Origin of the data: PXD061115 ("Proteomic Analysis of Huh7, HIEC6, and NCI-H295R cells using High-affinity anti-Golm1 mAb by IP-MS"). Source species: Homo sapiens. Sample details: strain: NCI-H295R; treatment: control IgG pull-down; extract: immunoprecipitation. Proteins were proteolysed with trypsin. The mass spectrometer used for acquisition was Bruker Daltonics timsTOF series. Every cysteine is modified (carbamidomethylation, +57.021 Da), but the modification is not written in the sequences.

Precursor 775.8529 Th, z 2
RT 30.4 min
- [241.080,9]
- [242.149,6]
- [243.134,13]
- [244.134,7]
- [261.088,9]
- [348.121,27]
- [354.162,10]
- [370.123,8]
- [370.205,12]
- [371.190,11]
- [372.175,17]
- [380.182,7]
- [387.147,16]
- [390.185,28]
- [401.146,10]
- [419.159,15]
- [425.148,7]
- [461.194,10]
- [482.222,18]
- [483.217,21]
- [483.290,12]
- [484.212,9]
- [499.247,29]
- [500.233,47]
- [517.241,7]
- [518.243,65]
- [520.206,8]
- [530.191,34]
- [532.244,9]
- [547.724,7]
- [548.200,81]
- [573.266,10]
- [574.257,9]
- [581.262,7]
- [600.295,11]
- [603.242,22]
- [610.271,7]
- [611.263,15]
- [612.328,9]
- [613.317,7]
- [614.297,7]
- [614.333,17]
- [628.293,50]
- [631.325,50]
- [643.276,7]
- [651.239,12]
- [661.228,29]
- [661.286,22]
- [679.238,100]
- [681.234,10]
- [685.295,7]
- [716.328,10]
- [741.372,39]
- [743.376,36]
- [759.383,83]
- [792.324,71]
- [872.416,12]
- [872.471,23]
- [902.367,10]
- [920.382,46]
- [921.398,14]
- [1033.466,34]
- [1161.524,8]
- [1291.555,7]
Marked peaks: 390.185 (y3), 518.243 (y4), 631.325 (y5), 759.383 (y6), 872.471 (y7), 348.121 (b3), 419.159 (b4), 548.200 (b5), 679.238 (b6), 792.324 (b7), 920.382 (b8), 1033.466 (b9), 1161.524 (b10), 243.134 (y2-H2O), 372.175 (y3-H2O), 500.233 (y4-H2O), 613.317 (y5-H2O), 614.297 (y5-NH3), 741.372 (y6-H2O), 401.146 (b4-H2O), 530.191 (b5-H2O), 661.228 (b6-H2O), 902.367 (b8-H2O), 520.206 (a5), 242.149 (internal IQ), 261.088 (internal ME), 370.205 (internal QLQ), 371.190 (internal LQE), 387.147 (internal QEE), 483.290 (internal IQLQ), 499.247 (internal QLQE)
Peptide matches:
* SMEAEMIQLQEEL, probability 0.99
Error: -5.9 ppm
Intensity explained: 69%
Bond coverage: 8 of 12
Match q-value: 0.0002
Source protein: Myosin-9 (MYH9, P35579)
Protein positions: 1677-1689
Termini: one end was not made by the enzyme